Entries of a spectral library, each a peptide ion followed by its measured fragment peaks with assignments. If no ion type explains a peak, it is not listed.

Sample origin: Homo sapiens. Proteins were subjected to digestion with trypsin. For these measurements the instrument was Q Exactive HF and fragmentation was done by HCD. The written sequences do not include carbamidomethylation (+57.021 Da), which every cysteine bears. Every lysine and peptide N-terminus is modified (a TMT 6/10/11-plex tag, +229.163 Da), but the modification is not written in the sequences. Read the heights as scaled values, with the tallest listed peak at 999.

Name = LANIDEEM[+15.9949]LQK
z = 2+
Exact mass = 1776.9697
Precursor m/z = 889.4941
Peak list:
230.170(999) "whole tag"
315.259(170) "a1"
343.254(306) "b1"
374.120(16) "internal-DEE"
376.276(252) "y1"
386.296(59) "a2"
414.291(151) "b2"
486.323(17) "y2-H2O"
487.309(30) "y2-NH3"
500.340(54) "a3"
504.335(134) "y2"
528.334(249) "b3"
613.423(92) "a4"
617.419(82) "y3"
641.418(82) "b4"
700.456(106) "y4-CH4SO"
756.445(279) "b5"
829.498(41) "y5-CH4SO"
857.492(311) "a6"
885.487(122) "b6"
958.540(81) "y6-CH4SO"
986.538(47) "a7"
1014.530(163) "b7"
1073.567(80) "y7-CH4SO"
1097.568(81) "b8-CH4SO"
1186.655(30) "y8-CH4SO"
1210.652(44) "b9-CH4SO"
1300.697(37) "y9-CH4SO"
1338.709(26) "b10-CH4SO"
1371.732(63) "y10-CH4SO"
END
Confidence in the match: 99%